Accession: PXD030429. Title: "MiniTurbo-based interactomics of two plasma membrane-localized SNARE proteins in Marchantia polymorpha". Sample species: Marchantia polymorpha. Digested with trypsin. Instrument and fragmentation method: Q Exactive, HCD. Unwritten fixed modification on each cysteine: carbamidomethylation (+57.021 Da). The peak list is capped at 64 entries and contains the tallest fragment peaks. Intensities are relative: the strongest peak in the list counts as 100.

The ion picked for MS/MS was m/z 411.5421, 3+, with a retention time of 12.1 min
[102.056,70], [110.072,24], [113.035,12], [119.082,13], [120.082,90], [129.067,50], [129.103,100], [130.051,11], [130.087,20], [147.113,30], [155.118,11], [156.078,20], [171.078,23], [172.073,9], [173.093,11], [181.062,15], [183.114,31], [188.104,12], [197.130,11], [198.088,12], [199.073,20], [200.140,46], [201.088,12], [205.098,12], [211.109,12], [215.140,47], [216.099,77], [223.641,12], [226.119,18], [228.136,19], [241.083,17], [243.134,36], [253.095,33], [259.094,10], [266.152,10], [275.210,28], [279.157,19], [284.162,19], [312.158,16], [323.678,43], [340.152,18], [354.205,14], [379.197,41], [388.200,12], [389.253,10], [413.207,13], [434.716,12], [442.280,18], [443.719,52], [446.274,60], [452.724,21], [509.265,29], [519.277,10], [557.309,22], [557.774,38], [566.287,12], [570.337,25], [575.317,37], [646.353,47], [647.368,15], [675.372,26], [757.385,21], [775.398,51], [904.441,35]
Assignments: 147.113 is y1, 275.210 is y2, 389.253 is y3, 446.274 is y4, 223.641 is y4^2, 575.317 is y5, 646.353 is y6, 323.678 is y6^2, 775.398 is y7, 388.200 is y7^2, 904.441 is y8, 452.724 is y8^2, 509.265 is y9^2, 566.287 is y10^2, 216.099 is b2, 129.103 is y1-18, 130.087 is y1-17, 557.309 is y5-18, 279.157 is y5-18^2, 757.385 is y7-18, 379.197 is y7-18^2, 443.719 is y8-18^2, 557.774 is y10-17^2, 198.088 is b2-18, 199.073 is b2-17, 312.158 is b3-17, 188.104 is a2, 172.073 is int. GN, 173.093 is int. EA-28, 200.140 is int. NL-28, 201.088 is int. EA, 215.140 is int. LE-28, 228.136 is int. NL, 241.083 is int. EE-18, 243.134 is int. LE, 259.094 is int. EE, 102.056 is imm E
Best hit: TNLEEAEGNKK (very high, 99%)
PTMs: none | Calculated mass: 1231.6044 Da | Precursor error: +0.0 ppm | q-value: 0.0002 | Neutral mass: 1231.604 Da | Order taken from the database: none